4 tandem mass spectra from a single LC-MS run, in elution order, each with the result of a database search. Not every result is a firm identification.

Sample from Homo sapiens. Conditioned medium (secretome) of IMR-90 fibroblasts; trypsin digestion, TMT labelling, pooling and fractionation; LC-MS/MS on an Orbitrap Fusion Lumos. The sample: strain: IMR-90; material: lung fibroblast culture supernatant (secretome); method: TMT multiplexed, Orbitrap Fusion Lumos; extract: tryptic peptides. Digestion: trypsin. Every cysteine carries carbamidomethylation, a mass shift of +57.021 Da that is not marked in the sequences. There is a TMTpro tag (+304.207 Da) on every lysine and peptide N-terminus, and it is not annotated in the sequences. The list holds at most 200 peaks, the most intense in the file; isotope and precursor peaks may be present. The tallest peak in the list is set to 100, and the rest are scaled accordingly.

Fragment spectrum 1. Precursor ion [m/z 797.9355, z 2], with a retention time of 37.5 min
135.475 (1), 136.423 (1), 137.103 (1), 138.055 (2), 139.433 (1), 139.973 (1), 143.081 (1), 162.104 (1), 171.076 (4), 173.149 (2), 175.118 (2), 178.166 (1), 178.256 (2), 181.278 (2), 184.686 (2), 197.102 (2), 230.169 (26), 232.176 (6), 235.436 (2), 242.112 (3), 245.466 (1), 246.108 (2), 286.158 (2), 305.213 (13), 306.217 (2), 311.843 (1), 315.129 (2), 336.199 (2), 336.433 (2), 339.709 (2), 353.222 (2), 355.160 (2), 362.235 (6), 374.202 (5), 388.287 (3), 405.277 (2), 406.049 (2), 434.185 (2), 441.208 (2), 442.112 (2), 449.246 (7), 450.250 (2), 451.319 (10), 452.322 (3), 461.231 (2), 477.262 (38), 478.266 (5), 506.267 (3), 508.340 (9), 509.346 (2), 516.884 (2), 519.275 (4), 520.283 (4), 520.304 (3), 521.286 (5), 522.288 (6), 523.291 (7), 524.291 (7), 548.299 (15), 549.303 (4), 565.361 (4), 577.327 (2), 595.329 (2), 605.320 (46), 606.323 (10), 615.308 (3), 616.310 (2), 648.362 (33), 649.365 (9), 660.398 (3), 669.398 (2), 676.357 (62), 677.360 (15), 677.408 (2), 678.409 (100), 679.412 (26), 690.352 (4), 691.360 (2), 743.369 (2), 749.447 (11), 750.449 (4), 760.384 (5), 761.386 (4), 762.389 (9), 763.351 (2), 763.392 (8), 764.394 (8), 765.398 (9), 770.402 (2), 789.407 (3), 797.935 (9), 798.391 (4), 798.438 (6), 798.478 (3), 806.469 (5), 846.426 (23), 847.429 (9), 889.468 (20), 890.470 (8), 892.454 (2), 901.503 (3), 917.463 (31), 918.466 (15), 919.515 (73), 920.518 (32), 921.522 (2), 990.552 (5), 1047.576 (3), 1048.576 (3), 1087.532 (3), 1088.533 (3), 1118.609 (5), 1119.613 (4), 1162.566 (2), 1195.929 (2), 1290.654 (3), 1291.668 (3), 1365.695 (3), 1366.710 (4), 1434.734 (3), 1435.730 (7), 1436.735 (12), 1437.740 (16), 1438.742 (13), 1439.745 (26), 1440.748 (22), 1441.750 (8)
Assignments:
y_1 +K	451.319
y_2 +G	508.340
y_3 +G	565.361
y_4 +P[Oxidation]	678.409
y_5 +A	749.447
y_6 +G	806.469
y_7 +P[Oxidation]	919.515
y_8 +A	990.552
y_9 +G	1047.576
y_9++	524.291
y_10 +A	1118.609
b_1 +G	362.235
b_2 +D	477.262
b_3 +A	548.299
b_4 +G	605.320
b_5 +A	676.357
b_6 +P[Oxidation]	789.407
b_7 +G	846.426
b_8 +A	917.463
b_10 +P[Oxidation]G	1087.532
y_4-H2O	660.398
a_3	520.304
a_4	577.327
a_5	648.362
a_8	889.468
parent++	797.935
int. P[Oxidation]G-CO	143.081
int. P[Oxidation]G	171.076
int. GAP[Oxidation]	242.112
int. DAGA	315.129
int. P[Oxidation]GAP[Oxidation]	355.160
cleaved tag	305.213
cleaved tag isotope	306.217
y_1 isotope	452.322
b_2 isotope	478.266
y_2 isotope	509.346
b_3 isotope	549.303
b_4 isotope	606.323
a_5 isotope	649.365
b_5 isotope	677.360
y_4 isotope	679.412
y_5 isotope	750.449
parent++ isotope	798.438
b_7 isotope	847.429
a_8 isotope	890.470
b_8 isotope	918.466
y_7 isotope	920.518
y_7 2nd isotope	921.522
y_9 isotope	1048.576
b_10 isotope	1088.533
y_10 isotope	1119.613
Sequence: GDAGAP[Oxidation]GAP[Oxidation]GGK (prob. 90%)
Cleavages seen: 11 of 11 | Measured neutral mass: 1593.856 Da | Order taken from the database: none

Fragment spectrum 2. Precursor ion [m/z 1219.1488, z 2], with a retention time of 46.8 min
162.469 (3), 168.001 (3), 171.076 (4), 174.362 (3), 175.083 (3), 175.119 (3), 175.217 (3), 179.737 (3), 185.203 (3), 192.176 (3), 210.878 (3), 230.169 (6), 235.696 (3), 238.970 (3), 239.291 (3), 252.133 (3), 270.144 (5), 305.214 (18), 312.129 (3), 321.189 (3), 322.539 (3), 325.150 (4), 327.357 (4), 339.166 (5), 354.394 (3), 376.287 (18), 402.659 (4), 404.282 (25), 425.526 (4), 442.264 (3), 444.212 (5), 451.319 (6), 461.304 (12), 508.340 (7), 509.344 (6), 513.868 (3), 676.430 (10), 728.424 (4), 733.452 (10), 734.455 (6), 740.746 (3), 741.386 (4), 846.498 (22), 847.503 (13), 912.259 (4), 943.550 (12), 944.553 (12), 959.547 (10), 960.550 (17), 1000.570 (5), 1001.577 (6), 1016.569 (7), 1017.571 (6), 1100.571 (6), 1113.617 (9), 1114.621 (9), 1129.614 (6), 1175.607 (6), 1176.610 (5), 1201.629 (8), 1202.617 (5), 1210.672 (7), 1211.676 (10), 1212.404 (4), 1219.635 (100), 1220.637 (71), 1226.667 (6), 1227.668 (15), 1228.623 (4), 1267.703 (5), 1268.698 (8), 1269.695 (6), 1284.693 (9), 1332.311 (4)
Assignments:
y_1 +K	451.319
y_2 +G	508.340
y_4 +PA	676.430
y_5 +G	733.452
y_6 +P[Oxidation]	846.498
y_7 +P	943.550
y_8 +G	1000.570
y_9 +P[Oxidation]	1113.617
y_10 +P	1210.672
y_11 +G	1267.703
b_1 +V	404.282
b_2 +G	461.304
b_5 +PP[Oxidation]G	728.424
a_1	376.287
int. GPP[Oxidation]G	325.150
int. AGPP[Oxidation]	339.166
cleaved tag	305.214
y_5 isotope	734.455
y_6 isotope	847.503
y_7 isotope	944.553
y_8 isotope	1001.577
y_9 isotope	1114.621
y_10 isotope	1211.676
Sequence: VGPP[Oxidation]GP[Oxidation]SGNAGPP[Oxidation]GPP[Oxidation]GPAGK (prob. 50%); or VGPP[Oxidation]GPSGNAGPP[Oxidation]GP[Oxidation]P[Oxidation]GPAGK (prob. 5%); or VGPP[Oxidation]GPSGNAGP[Oxidation]P[Oxidation]GPP[Oxidation]GPAGK (prob. 5%); or other (prob. 40%)
Measured neutral mass: 2436.283 Da

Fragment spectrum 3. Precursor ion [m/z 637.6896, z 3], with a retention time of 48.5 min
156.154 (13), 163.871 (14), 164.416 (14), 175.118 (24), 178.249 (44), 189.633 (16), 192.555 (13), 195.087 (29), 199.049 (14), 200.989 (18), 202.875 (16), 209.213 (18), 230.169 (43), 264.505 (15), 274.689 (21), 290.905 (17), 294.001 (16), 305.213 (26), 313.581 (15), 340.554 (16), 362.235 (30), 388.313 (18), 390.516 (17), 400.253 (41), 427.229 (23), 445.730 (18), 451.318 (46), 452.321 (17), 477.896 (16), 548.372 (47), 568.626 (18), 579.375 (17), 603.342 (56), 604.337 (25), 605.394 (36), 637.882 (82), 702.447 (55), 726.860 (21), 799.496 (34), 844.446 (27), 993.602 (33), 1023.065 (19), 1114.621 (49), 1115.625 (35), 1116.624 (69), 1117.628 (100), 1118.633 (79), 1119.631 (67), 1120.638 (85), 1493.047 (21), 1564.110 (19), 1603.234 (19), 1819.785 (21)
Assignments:
y_1 +K	451.318
y_2 +P	548.372
y_2++	274.689
y_3 +G	605.394
y_4 +P	702.447
y_5 +P	799.496
y_5++	400.253
b_1 +G	362.235
b_4 +PSG	603.342
b_6 +P[Oxidation]Q	844.446
cleaved tag	305.213
y_1 isotope	452.321
Sequence: GPSGP[Oxidation]QGPGGPPGPK (prob. 55%); or GPSGPQGP[Oxidation]GGPPGPK (prob. 20%); or other (prob. 25%)
Measured neutral mass: 1910.047 Da

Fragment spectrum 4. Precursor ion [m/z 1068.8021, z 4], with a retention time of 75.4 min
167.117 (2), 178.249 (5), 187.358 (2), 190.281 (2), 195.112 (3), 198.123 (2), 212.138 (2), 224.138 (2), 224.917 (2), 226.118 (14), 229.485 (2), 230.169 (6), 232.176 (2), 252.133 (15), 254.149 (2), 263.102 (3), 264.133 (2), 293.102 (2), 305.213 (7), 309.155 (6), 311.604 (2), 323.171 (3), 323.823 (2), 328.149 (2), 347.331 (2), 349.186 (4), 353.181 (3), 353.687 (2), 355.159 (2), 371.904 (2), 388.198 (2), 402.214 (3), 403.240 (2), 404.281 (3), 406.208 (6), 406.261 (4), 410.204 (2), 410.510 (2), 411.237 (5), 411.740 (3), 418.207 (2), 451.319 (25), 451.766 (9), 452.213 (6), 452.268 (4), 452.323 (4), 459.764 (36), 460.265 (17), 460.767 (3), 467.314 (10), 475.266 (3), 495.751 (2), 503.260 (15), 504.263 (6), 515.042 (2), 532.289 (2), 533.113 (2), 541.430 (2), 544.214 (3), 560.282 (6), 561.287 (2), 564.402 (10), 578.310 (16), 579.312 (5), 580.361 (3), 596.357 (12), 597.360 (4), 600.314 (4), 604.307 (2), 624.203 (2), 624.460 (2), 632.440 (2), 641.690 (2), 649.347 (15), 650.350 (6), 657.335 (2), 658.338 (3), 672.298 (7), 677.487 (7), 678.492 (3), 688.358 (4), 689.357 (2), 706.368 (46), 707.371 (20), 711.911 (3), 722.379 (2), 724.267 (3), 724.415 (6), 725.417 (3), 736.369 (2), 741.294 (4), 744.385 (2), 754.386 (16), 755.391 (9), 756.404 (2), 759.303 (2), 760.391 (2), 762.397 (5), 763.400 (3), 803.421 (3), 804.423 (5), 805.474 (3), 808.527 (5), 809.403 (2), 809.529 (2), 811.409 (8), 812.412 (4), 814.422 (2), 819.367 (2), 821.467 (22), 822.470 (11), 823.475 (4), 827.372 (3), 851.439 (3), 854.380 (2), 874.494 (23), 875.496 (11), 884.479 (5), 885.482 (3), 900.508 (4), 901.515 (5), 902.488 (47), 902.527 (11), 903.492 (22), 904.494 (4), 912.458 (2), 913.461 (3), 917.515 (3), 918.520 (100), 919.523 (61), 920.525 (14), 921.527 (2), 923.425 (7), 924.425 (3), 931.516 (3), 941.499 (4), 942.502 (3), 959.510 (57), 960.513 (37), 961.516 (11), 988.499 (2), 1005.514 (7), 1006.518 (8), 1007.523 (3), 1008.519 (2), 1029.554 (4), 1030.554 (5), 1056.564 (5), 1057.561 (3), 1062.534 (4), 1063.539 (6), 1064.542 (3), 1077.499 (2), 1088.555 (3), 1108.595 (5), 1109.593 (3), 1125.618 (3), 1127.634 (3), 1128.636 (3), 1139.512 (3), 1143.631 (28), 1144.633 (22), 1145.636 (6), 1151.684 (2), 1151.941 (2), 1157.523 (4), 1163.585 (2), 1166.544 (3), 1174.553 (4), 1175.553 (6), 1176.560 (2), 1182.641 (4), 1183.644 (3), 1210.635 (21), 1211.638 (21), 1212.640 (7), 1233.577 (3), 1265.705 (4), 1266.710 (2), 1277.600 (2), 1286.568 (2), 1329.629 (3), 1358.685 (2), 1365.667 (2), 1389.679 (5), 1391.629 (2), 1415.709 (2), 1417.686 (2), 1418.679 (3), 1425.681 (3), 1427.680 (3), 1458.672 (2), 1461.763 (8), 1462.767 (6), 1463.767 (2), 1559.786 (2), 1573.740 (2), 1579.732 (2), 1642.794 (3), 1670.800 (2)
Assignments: no ion series assigned
Sequence: no peptide assigned
Measured neutral mass: 4271.179 Da